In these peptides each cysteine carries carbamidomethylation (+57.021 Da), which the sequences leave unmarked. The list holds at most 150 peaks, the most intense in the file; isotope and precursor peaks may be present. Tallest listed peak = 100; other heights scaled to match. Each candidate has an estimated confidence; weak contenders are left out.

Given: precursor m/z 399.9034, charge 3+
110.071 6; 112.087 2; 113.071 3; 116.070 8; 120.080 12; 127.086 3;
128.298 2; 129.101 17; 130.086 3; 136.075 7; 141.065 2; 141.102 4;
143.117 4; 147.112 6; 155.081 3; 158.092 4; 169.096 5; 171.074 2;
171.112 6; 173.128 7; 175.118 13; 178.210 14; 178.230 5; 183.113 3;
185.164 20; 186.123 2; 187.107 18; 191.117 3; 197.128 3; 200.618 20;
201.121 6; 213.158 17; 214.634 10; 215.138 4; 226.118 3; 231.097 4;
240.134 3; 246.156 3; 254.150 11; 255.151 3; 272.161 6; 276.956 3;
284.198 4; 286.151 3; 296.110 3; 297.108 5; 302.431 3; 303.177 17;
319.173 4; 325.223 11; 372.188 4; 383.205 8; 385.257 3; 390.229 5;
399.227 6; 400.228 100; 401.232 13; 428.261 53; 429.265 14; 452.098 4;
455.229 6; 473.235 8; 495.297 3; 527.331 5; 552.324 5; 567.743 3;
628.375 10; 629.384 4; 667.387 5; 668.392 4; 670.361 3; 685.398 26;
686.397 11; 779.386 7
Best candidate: VIK[GG]ETLPGAR (0.99)
Modifications: a diglycine remnant of ubiquitin on K3 | Monoisotopic mass: 1196.6877 Da | Bonds covered: 5 of 9 | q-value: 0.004 | Taxon: Homo sapiens | Measured neutral mass: 1196.688 Da | Stretches of unproven order: V1-I2, K3-L6
Annotated peaks: immonium R-NH3 = 112.09, y1-NH3 = 158.09, y1 = 175.12, a2 = 185.16, y4^2+ = 200.62, y4^2+ isotope = 201.12, b2 = 213.16, internal-PGA = 226.12, y2 = 246.16, y3-NH3 = 286.15, y3 = 303.18, y4-NH3 = 383.21, internal-K[GG]ET = 473.24

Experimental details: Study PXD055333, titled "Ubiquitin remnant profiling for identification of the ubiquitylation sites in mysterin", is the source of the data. The sample was taken from Homo sapiens. Sample details: strain: HEK293T; material: cells; genotype: mysterin wild type overexpression; extract: K-ε-GG ubiquitin remnant peptide enrichment. The peptides come from proteins digested with trypsin. Fragment spectra were generated by HCD and measured on Orbitrap Fusion Lumos.